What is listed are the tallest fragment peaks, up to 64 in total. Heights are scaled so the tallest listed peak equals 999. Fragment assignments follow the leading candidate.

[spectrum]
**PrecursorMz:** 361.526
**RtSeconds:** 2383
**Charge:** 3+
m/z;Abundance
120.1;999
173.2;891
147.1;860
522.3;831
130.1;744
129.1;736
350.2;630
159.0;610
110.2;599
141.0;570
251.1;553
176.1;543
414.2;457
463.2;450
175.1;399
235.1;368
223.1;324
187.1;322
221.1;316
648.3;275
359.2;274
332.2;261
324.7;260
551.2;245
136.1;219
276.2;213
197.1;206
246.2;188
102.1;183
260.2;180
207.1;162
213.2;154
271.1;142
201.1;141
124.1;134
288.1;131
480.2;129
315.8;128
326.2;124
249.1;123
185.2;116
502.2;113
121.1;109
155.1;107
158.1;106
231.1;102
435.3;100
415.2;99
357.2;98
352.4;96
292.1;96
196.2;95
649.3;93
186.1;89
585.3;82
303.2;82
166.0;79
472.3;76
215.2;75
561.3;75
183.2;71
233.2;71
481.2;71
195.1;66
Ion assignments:
H immonium: 110.2
F immonium: 120.1
y1: 147.1
a2: 159.0
b2: 187.1
y2: 260.2
y5 2+: 276.2
y6 2+: 324.7
y3: 357.2
y4: 414.2
y4 isotope: 415.2
y5: 551.2
y6: 648.3
y6 isotope: 649.3
Suggested sequence: GEFTPHGPLK
Posterior probability: 99%
Modified residues: none
Molecular formula: C50H75N13O14
Calculated monoisotopic mass: 1081.5556 Da
Share of listed intensity explained: 31%
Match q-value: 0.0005
Taxon: Salmonella phage
Measured neutral mass: 1081.556 Da

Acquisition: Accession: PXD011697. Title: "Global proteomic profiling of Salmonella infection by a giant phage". Species sampled: Salmonella phage SPN3US. Sample details: material: cells; medium: M9CA medium with glucose. Protein cleavage by trypsin. Mass spectrometer: Orbitrap Fusion Lumos. Fragment tolerance: 0.5 m/z.